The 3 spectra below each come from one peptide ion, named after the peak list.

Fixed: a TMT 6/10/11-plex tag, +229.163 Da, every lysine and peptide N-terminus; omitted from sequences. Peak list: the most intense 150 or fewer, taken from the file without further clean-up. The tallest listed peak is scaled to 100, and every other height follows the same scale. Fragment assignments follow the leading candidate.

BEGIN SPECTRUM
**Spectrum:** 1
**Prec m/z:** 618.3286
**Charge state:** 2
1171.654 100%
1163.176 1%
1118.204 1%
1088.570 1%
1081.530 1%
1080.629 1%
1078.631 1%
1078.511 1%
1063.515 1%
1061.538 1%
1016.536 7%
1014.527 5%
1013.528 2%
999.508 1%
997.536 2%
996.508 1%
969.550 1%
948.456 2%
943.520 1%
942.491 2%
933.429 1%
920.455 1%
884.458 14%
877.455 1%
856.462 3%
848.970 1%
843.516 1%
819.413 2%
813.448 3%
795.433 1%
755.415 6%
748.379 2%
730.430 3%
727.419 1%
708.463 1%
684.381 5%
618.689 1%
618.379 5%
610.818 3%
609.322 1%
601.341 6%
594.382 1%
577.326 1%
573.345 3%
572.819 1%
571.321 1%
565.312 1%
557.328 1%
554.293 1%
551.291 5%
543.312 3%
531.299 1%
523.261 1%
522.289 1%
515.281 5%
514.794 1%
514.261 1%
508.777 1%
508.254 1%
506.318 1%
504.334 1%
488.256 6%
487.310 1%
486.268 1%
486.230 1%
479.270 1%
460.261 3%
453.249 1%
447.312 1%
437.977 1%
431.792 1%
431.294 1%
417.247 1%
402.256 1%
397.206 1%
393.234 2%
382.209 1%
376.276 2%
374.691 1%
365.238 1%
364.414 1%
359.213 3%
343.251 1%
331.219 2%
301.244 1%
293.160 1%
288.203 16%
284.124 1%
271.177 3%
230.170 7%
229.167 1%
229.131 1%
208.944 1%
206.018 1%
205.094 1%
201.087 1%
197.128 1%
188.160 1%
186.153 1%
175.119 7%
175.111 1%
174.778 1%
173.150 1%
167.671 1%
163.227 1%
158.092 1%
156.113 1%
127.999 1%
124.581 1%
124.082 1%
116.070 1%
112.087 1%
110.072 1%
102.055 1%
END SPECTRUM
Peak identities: 288.203 [y2] | 884.458 [b6-CH4SO] | 230.170 [whole tag] | 175.119 [y1] | 755.415 [b5-CH4SO] | 601.341 [b3] | 488.256 [b2] | 684.381 [b4-CH4SO] | 573.345 [a3] | 460.261 [a2] | 813.448 [y7-CH4SO] | 359.213 [b1] | 271.177 [y2-NH3] | 331.219 [a1] | 948.456 [b6] | 997.536 [b7-CH4SO] | 748.379 [b4] | 819.413 [b5] | 158.092 [y1-NH3] | 571.321 [y5-CH4SO] | 609.322 [p-H2O²⁺] | 1061.538 [b7] | 102.055 [immonium E] | 920.455 [a6] | 417.247 [y3] | 112.087 [immonium R-NH3]
Proposed peptide: EELM[+15.9949]AELR (confidence 0.99)
Formula: C49[13C]4H91N12[15N]O18S
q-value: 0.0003

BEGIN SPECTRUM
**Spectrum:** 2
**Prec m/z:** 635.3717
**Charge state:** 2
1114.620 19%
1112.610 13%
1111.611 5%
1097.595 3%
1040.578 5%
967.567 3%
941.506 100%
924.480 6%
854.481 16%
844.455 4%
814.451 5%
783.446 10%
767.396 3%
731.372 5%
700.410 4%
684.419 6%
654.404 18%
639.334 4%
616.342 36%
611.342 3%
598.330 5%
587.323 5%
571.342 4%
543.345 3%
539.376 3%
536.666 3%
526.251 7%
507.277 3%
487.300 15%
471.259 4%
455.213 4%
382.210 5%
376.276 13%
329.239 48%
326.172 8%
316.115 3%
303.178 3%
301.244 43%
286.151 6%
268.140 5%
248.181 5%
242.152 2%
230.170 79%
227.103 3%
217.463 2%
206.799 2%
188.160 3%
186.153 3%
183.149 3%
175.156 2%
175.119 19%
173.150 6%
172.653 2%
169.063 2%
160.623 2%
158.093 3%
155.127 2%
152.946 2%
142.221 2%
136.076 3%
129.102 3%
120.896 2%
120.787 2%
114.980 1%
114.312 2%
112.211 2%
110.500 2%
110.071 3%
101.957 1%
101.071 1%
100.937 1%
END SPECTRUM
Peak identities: 941.506 [y8] | 230.170 [whole tag] | 329.239 [b1] | 301.244 [a1] | 616.342 [y5] | 175.119 [y1] | 654.404 [b4] | 854.481 [b6] | 487.300 [y4] | 783.446 [b5] | 326.172 [PLD internal] | 526.251 [PLDEA internal] | 286.151 [y2-NH3] | 924.480 [y8-NH3] | 731.372 [y6] | 598.330 [y5-H2O] | 639.334 [PLDEAL internal] | 455.213 [PLDE internal] | 844.455 [y7] | 471.259 [y8²⁺] | 967.567 [b7] | 539.376 [b3] | 303.178 [y2] | 316.115 [DEA internal] | 158.093 [y1-NH3] | 242.152 [LQ internal] | 101.071 [immonium Q]
Proposed peptide: VPLDEALQR (confidence 0.99)
Formula: C53[13C]4H97N14[15N]O17
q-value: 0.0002
Protein: Plectin (PLEC, A0A8P0N4L2)
Position in protein: 4562-4570
Protein's organism: Canis lupus

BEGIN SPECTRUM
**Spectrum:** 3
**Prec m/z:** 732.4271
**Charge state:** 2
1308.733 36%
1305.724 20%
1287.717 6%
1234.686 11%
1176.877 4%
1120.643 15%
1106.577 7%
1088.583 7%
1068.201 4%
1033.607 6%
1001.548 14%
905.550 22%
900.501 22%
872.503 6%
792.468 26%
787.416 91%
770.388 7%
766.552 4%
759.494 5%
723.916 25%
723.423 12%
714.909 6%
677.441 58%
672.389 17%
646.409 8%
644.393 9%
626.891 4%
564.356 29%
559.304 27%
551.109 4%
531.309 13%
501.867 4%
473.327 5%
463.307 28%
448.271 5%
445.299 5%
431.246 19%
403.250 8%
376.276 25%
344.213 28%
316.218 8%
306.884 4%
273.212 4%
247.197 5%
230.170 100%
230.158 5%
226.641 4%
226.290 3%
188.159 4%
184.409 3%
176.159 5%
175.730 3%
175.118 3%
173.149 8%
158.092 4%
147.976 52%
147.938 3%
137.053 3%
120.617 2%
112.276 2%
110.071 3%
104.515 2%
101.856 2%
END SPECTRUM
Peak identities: 230.170 [whole tag] | 787.416 [b5] | 677.441 [y4] | 564.356 [y3] | 344.213 [b1] | 463.307 [y2] | 559.304 [b3] | 792.468 [y5] | 376.276 [y1] | 723.916 [p-NH3²⁺] | 905.550 [y6] | 900.501 [b6] | 431.246 [b2] | 672.389 [b4] | 1120.643 [y8] | 1001.548 [b7] | 531.309 [a3] | 723.423 [p-H2O²⁺] | 644.393 [a4] | 403.250 [a2] | 316.218 [a1] | 1088.583 [b8] | 770.388 [b5-NH3] | 872.503 [a6] | 1033.607 [y7] | 445.299 [y2-H2O]
Proposed peptide: NSQLDLTSK (confidence 0.99)
Formula: C57[13C]8H112N14[15N]2O21
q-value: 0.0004
Protein: Acylglycerol kinase, mitochondrial (AGK, A0A8C0MKV6)
Position in protein: 318-326
Protein's organism: Canis lupus

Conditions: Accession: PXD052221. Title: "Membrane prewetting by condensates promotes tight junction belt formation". Sample origin: Canis lupus familiaris. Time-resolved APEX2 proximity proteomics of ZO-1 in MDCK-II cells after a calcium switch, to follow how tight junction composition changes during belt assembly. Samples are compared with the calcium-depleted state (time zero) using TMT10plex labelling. Peptides were generated by digestion with trypsin. Note that the instrument was Orbitrap Fusion Lumos.